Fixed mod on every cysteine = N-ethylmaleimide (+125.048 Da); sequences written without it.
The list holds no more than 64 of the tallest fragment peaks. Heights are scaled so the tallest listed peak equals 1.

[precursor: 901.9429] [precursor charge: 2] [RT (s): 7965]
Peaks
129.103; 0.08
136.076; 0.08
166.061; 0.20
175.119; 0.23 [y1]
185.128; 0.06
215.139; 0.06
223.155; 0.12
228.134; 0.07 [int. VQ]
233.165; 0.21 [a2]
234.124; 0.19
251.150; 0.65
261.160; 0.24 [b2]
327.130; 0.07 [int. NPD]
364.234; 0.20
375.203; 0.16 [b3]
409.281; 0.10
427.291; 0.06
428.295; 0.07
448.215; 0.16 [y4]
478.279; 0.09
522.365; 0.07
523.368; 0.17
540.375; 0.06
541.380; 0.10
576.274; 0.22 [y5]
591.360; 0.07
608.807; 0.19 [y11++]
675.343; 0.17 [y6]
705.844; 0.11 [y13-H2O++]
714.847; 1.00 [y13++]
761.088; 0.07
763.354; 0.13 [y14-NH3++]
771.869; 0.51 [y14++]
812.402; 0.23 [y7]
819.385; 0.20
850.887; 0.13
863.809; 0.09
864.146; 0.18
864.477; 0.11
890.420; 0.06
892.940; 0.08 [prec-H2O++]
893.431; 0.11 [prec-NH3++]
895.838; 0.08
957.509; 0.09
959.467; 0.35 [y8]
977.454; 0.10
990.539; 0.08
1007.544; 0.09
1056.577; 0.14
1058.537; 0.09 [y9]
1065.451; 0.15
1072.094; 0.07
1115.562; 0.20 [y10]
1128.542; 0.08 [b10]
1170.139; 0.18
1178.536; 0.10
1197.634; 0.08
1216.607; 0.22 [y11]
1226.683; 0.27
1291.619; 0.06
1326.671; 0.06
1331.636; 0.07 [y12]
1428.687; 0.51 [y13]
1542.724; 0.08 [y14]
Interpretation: LFNPDTGVFHVQGTDR
Match probability: 99%
PTMs: none | Formula: C80H119N23O25 | Calculated monoisotopic mass: 1801.8747 Da | Precursor mass error: -1.9 ppm | Bonds covered: 12 of 15 | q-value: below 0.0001 | Taxon: Drosophila melanogaster | Observed mass: 1801.871 Da | Order taken from the database: L1-F2, G13-D15

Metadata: Sample source (organism): Drosophila melanogaster. The sample: strain: S2R+; material: cells; genotype: control knockdown (lacZ dsRNA). The digest was prepared with trypsin. Instrument = Q Exactive Plus; fragmentation = HCD.